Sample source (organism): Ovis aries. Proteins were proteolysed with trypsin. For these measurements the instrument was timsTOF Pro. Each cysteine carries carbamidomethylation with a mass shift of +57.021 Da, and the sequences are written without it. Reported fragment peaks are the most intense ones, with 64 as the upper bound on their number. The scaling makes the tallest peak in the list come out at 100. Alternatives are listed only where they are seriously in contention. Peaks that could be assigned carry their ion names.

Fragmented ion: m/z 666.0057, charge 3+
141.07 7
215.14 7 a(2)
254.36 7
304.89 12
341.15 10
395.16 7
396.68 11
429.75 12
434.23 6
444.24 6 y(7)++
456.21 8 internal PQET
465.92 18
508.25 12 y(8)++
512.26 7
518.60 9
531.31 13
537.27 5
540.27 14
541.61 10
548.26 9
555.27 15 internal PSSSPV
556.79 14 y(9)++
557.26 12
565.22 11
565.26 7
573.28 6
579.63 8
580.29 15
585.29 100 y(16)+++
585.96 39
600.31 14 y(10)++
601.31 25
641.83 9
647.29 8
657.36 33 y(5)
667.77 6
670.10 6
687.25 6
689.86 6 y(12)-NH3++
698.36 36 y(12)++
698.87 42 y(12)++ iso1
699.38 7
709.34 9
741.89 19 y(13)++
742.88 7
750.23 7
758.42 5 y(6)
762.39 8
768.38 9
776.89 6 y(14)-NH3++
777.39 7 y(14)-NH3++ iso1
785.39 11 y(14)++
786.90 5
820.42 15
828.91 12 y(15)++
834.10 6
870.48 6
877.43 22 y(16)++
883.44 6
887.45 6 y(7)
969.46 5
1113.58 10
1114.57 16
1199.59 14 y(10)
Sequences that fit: {"EIPSSSPVSPQETPKQER": "99%"}
PTMs: none; Precursor mass error: +2.2 ppm; Matched intensity: 48%; Bond coverage: 11 of 17; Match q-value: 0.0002; Observed mass: 1994.995 Da